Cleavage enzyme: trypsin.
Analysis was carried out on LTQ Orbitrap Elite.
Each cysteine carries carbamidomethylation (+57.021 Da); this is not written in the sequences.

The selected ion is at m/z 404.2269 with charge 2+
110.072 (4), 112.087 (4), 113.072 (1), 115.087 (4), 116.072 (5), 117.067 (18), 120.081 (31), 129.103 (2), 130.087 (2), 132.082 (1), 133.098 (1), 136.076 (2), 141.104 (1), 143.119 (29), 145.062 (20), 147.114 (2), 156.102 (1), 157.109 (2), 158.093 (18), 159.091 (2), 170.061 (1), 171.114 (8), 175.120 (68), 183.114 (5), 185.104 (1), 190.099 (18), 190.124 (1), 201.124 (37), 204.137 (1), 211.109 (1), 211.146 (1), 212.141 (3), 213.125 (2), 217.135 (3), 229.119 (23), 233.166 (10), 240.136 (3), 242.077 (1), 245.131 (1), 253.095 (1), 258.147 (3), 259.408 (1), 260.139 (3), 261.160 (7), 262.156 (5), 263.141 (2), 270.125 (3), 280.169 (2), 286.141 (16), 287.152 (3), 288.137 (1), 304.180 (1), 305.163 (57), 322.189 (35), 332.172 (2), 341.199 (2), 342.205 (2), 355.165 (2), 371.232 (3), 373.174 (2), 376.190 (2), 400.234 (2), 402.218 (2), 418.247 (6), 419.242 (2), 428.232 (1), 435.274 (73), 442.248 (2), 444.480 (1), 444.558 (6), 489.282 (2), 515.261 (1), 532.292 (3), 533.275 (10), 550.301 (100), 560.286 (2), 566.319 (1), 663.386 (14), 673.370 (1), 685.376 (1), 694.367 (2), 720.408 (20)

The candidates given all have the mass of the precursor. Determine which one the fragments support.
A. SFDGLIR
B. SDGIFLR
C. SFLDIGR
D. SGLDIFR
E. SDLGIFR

D. b and y ions matched to peaks: 2 for A, 4 for B, 2 for C, 9 for D and 5 for E.

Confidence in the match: 0.99
Assignments: 112.087 is imm R-17, 117.067 is a2, 120.081 is imm F, 143.119 is internal GL-28, 145.062 is b2, 157.109 is y1-18, 158.093 is y1-17, 171.114 is internal GL, 175.120 is y1, 201.124 is internal LD-28, 229.119 is internal LD, 233.166 is internal IF-28, 240.136 is b3-18, 258.147 is b3, 261.160 is internal IF, 286.141 is internal GLD, 304.180 is y2-18, 305.163 is y2-17, 322.189 is y2, 342.205 is internal LDI, 355.165 is b4-18, 373.174 is b4, 376.190 is internal DIF, 418.247 is y3-17, 435.274 is y3, 532.292 is y4-18, 533.275 is y4-17, 550.301 is y4, 663.386 is y5, 720.408 is y6